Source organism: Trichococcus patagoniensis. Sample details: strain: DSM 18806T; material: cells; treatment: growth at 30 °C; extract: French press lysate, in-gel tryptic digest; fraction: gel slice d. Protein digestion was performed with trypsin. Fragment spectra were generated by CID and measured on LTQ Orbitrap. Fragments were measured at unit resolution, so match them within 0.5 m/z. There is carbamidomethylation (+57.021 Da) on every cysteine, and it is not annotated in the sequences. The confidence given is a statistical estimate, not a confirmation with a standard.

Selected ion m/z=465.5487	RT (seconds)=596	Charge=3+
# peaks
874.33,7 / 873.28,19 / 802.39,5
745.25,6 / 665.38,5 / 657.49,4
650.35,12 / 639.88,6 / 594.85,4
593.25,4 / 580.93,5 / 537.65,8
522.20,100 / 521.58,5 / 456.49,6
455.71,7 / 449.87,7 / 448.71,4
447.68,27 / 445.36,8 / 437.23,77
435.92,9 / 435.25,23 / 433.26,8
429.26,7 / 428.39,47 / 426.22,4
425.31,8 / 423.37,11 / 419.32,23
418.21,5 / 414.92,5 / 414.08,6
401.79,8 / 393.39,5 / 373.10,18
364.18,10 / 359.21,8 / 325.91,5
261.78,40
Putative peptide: SERNEEGAPSYR [0.90]
Mods: none | Elemental formula: C56H87N19O23 | Monoisotopic mass: 1393.6222 Da | Intensity explained: 61% | Cleavages seen: 3 of 11 | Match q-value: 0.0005 | Protein match: Cell division protein SepF (sepF, A0A2T5IR44) | Protein positions: 35-46 | Stretches of unproven order: S1-E6, P9-R12
Peak assignments: {"y(4) 2+": 261.78, "b(6)-H2O 2+": 364.18, "b(3) or b(6) 2+": 373.10, "b(7) 2+": 401.79, "b(8)-H2O 2+": 428.39, "b(8) 2+": 437.23, "y(4)": 522.20, "y(5)": 593.25, "y(6)": 650.35, "b(6)": 745.25, "b(7)": 802.39, "b(8)": 873.28, "b(8) isotope": 874.33}